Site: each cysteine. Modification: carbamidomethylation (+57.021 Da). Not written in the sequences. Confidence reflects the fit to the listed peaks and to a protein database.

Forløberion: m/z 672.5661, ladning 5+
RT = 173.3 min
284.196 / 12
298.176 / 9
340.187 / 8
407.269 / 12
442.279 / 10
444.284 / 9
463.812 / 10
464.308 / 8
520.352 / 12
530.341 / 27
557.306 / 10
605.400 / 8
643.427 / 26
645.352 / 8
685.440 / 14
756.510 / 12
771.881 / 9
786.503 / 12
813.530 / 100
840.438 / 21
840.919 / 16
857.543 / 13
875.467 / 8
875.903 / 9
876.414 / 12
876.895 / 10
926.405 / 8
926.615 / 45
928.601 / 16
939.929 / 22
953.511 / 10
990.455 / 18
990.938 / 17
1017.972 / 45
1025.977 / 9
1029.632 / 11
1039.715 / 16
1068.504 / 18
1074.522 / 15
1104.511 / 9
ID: ATDDYVHDHPW(+31.99)RAVGVAAGVGLLIGLLLNRK, long shot
Measured neutral mass: 3357.794 Da
Ion assignments: {"int. GLL": 284.196, "y7(2+)": 407.269, "y8(2+)": 463.812, "y9(2+)": 520.352, "y4": 530.341, "y11(2+)": 605.400, "y5": 643.427, "y6": 756.510, "y7": 813.530, "b15(2+)": 876.895, "y8": 926.615, "b19(2+)": 1025.977}

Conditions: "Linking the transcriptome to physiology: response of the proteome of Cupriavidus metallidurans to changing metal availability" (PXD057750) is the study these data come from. Sample species: Cupriavidus metallidurans CH34. Recorded for this sample: medium: Tris-buffered mineral salt medium with sodium gluconate. Protease: trypsin. Setup: Orbitrap Exploris 480, HCD.